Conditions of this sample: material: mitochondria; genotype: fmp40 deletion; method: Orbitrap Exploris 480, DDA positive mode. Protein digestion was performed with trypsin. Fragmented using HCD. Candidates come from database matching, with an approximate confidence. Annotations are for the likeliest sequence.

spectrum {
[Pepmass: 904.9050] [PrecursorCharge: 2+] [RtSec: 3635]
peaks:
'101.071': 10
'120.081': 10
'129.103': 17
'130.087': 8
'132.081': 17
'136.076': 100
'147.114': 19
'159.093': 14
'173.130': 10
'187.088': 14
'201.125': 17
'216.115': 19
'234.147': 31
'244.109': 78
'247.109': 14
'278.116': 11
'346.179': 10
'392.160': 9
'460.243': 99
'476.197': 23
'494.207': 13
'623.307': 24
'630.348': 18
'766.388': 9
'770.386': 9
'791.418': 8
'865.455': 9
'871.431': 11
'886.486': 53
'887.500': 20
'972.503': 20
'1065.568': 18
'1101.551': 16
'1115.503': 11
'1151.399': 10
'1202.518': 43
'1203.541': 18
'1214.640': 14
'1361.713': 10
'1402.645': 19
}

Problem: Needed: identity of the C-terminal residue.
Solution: Lysine, i.e. K.

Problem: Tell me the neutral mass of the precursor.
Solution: It is 1807.795 Da, since (m/z − 1.00728) × 2 gives that value.

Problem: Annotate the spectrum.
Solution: 120.081 -> Imm-F | 129.103 -> y1-H2O | 130.087 -> y1-NH3 | 136.076 -> Imm-Y | 147.114 -> y1 | 159.093 -> Imm-W | 173.130 -> internal SI-CO | 201.125 -> internal SI | 216.115 -> a2 | 234.147 -> y2 | 244.109 -> b2 | 460.243 -> y4 | 476.197 -> b4-H2O | 494.207 -> b4 | 623.307 -> y5 | 871.431 -> y7 | 1115.503 -> y9 | 1202.518 -> y10 | 1402.645 -> y12

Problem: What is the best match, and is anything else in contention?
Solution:
- GWYSISDETFYPESK (confidence 99%)

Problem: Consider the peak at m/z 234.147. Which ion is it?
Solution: m/z 234.147 is labelled y2, which refers to the last 2 residues (SK), charge 1+.